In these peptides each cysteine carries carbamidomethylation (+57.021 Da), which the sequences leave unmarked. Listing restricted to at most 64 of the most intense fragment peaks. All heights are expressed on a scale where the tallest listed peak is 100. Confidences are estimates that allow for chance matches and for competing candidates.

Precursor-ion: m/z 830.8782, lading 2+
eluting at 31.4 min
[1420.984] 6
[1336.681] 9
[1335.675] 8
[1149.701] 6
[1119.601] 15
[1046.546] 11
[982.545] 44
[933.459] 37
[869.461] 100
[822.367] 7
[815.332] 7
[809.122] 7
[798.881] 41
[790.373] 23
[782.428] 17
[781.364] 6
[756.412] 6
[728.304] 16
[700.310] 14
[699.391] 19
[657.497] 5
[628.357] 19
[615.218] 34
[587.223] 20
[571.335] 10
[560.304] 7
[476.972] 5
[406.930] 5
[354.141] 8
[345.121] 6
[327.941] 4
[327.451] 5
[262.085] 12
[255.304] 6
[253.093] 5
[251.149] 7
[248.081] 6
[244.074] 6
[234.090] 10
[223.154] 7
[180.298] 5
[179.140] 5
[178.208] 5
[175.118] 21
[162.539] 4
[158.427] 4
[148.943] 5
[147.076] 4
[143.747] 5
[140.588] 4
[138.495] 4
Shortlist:
* CTTDHISM[Oxidation]AGPWLR | 0.99
Error: -4.8 ppm
Backbone bonds with an ion: 8 of 13
Taxon: Flavobacterium johnsoniae
Neutral mass: 1659.742 Da
Stretches of unproven order: C1-T2, T3-H5, P11-L13
Ions assigned:
mz,ion
869.461,y8-CH4SO
982.545,y9-CH4SO
798.881,p-CH4SO++
933.459,y8
615.218,b5
175.118,y1
587.223,a5
628.357,y5
699.391,y6
782.428,y7-CH4SO
728.304,b6
1119.601,y10-CH4SO
700.310,a6
262.085,b2
1046.546,y9
571.335,y4
234.090,a2
1336.681,y12-CH4SO isotope
354.141,int(TDH)
1335.675,y12-CH4SO
815.332,b7
822.367,p-NH3++
244.074,b2-H2O
345.121,b3-H2O

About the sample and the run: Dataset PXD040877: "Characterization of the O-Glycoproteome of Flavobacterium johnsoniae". The sample material stems from Flavobacterium johnsoniae UW101. Digested with trypsin. The experiment used Orbitrap Fusion Lumos as its mass spectrometer.